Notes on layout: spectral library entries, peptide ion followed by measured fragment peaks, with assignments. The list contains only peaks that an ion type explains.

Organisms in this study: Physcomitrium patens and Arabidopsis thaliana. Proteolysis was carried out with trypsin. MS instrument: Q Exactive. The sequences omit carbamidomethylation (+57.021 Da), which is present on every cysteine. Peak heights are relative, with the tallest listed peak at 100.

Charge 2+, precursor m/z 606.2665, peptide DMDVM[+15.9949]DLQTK
101.071 3 Imm-Q
104.053 5 Imm-M
129.102 7 y1-H2O
130.086 4 y1-NH3
147.112 12 y1
187.108 19 internal DV-CO
215.103 6 internal DV
219.080 100 a2
229.065 3 b2-H2O
230.150 3 y2-H2O
247.075 36 b2
248.160 18 y2
263.069 4 internal M[+15.9949]D
344.090 5 b3-H2O
358.208 7 y3-H2O
359.193 9 y3-NH3
362.101 50 b3
362.140 5 internal DVM[+15.9949]
376.155 4 internal M[+15.9949]DL
376.219 11 y3
433.175 3 a4
461.172 5 b4
489.303 13 y4
604.332 17 y5
687.368 15 y6-CH4SO
733.349 4 y6-H2O
751.364 38 y6
786.438 10 y7-CH4SO
850.437 14 y7
901.467 20 y8-CH4SO
948.435 3 y8-NH3
965.464 35 y8
Posterior probability: 99%